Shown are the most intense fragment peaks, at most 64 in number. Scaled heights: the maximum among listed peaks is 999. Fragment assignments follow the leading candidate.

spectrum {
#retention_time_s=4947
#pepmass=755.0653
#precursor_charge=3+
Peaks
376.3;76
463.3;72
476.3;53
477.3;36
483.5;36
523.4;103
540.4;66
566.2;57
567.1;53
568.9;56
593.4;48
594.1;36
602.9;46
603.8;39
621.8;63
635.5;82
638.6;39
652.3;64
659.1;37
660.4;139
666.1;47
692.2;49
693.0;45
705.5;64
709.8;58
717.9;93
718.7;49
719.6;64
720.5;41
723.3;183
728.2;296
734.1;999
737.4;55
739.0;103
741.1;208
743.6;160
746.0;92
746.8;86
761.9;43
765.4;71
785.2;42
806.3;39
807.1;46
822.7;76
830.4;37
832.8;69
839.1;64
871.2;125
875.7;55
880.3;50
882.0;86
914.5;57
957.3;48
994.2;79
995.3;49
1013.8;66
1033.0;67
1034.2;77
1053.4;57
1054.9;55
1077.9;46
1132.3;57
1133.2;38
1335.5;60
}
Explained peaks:
376.3  y1 +K(tmt)
523.4  y2 +F
652.3  y3 +E
765.4  y4 +L
566.2  y7(2+) +HND
635.5  b9(2+)
871.2  b13(2+)
Shortlist:
#1 (tmt)-LLSNM(ox)EAQHNDLEFK(tmt) [secure]
Modifications: a TMT 6/10/11-plex tag on the N-terminus, oxidation on M5 and a TMT 6/10/11-plex tag on K15
Elemental formula: C93[13C]8H161N23[15N]2O31S
Calculated monoisotopic mass: 2262.1720 Da
Matched intensity: 11%
Backbone bonds with an ion: 6 of 14
Protein match: Golgin subfamily A member 4 (GOLGA4, Q13439)
Protein positions: 1917-1931
Protein's organism: Homo sapiens
Order not fixed by the main ion series: L1-Q8, N10-D11

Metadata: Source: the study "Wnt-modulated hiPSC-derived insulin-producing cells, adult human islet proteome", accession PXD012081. The specimen is from Homo sapiens. Conditions of this sample: run type: fraction series; material: hiPSC-derived pancreatic endocrine cells and adult pancreatic islets (mixed in TMT pool); extract: basic pH reversed-phase peptide fraction. For digestion, trypsin was used. Instrument: Orbitrap Fusion, CID. Fragment m/z values are accurate only to about 0.5.